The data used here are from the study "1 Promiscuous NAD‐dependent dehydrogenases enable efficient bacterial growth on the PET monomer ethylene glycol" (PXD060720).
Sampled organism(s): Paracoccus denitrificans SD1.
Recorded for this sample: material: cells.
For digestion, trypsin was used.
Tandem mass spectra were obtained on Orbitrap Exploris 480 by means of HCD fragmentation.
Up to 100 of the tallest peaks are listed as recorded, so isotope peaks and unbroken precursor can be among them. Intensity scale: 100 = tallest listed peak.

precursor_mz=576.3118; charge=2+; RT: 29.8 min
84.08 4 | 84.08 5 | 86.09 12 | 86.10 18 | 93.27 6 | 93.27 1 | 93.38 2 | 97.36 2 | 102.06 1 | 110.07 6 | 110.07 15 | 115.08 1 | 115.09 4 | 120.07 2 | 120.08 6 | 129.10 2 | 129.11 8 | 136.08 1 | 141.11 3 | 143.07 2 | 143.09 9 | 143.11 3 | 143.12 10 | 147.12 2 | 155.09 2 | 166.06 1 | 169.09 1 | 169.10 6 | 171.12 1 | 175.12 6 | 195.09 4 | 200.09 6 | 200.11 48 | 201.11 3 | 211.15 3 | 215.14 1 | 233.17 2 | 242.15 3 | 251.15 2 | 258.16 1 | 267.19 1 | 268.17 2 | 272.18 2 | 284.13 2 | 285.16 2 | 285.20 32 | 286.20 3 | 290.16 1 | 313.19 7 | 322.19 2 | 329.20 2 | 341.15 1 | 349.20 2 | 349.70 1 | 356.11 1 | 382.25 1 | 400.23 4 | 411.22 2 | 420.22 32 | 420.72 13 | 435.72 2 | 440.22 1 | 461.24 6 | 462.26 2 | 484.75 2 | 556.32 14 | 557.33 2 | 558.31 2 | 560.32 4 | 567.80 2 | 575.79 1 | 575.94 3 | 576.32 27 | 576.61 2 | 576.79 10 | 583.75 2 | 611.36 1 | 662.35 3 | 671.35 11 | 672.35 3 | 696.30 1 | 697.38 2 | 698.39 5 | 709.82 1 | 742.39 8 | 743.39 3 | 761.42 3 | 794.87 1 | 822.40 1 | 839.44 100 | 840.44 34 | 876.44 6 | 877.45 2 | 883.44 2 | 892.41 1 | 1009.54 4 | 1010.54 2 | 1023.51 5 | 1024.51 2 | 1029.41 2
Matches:
#1 AAGLPADGVAGPR | very strong, 99%
Modified residues: none | Formula: C49H82N16O16 | Error: -0.4 ppm | Protein: Peptidoglycan-binding domain 1 protein (Pden_1240, A1B1F1) | Taxon: Paracoccus denitrificans
Fragment annotation: 839.44 [y9], 840.44 [y9 13C], 420.22 [y9^2+], 556.32 [y6], 420.72 [y9^2+ 13C], 671.35 [y7], 742.39 [y8], 400.23 [y4], 1009.54 [y11], 743.39 [y8 13C], 672.35 [y7 13C], 557.33 [y6 13C], 567.80 [precursor-17^2+], 1010.54 [y11 13C], 440.22 [int. PADGV]